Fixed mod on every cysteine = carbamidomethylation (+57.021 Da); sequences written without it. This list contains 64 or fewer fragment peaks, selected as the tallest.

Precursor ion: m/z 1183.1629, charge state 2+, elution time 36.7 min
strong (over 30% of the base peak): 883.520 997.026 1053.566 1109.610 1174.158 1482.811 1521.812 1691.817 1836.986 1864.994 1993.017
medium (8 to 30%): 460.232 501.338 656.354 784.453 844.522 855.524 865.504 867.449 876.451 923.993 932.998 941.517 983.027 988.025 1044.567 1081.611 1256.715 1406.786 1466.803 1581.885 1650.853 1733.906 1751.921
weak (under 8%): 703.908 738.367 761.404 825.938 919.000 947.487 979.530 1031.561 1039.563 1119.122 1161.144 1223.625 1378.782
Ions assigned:
501.338  y_4
844.522  y_7
1256.715  y_11
1482.811  y_13
1581.885  y_14
460.232  b_3
656.354  b_5
784.453  b_6
883.520  b_7
1109.610  b_9
1406.786  b_12
1521.812  b_13
761.404  b_13 2+
1650.853  b_14
825.938  b_14 2+
1751.921  b_15
876.451  b_15 2+
1864.994  b_16
932.998  b_16 2+
1993.017  b_17
997.026  b_17 2+
1053.566  b_18 2+
941.517  y_8-H2O
865.504  b_7-H2O
1733.906  b_15-H2O
867.449  b_15-H2O 2+
923.993  b_16-H2O 2+
988.025  b_17-H2O 2+
1044.567  b_18-H2O 2+
855.524  a_7
1378.782  a_12
1836.986  a_16
1174.158  p-H2O 2+
Putative peptide: (+27.99)-RFQPVKVPEPTVDETIQILK 70%
Observed mass: 2364.311 Da

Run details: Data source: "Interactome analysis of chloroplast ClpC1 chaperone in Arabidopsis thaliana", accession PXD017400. Sampled organism(s): Arabidopsis thaliana. Proteins were subjected to digestion with trypsin. For these measurements the instrument was Q Exactive.